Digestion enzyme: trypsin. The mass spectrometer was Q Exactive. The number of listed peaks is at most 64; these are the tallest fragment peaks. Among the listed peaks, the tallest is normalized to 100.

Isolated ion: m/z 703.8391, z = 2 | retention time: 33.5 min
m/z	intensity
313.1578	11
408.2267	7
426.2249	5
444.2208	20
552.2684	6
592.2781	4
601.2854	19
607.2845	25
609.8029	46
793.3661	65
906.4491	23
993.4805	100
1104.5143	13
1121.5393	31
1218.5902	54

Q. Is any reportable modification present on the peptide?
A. No reportable modification.

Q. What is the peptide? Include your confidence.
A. STPQSIWYGPDR
Est. probability: 0.99

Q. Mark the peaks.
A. y4+ (444.2208); y9-H2O++ (552.2684); y10-NH3++ (601.2854); y5+ (607.2845); y10++ (609.8029); y6+ (793.3661); y7+ (906.4491); y8+ (993.4805); y9-NH3+ (1104.5143); y9+ (1121.5393); y10+ (1218.5902)

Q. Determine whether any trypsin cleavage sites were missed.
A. The peptide contains none.